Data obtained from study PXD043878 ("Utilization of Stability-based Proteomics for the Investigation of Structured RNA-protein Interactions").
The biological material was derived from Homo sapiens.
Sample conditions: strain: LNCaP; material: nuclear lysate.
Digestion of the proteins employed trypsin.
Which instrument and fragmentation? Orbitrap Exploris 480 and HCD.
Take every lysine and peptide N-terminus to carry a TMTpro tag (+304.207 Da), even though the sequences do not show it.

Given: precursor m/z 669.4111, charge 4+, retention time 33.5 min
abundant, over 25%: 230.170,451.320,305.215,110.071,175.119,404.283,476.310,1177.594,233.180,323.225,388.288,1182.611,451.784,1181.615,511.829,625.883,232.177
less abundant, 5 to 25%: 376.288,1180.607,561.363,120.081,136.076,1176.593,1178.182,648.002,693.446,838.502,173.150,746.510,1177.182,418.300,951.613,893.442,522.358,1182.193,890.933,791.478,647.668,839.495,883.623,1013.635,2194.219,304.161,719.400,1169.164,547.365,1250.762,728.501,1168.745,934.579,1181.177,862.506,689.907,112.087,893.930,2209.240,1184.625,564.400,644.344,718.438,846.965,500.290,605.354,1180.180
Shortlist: {"VKDAVEQQGEVKK": "99%"}
PTMs: only the fixed ones | Elemental formula: C94[13C]28H208N22[15N]8O34 | Precursor error: -0.7 ppm | Explained intensity: 33% | Protein match: Cell growth-regulating nucleolar protein (LYAR, Q9NX58) | Taxon: Homo sapiens | Stretches of unproven order: K2-D3, G9-V11
Fragment ions: 451.32 is y1 | 305.22 is tag ion | 404.28 is b1 | 476.31 is b3 2+ | 511.83 is b4 2+ | 625.88 is b6 2+ | 376.29 is a1 | 561.36 is b5 2+ | 951.61 is b3 | 883.62 is y2 | 547.37 is y4-H2O 2+ | 1250.76 is b6 | 1168.75 is y5 | 934.58 is b3-NH3 | 862.51 is y10 2+ | 689.91 is b7 2+ | 718.44 is internal KDAV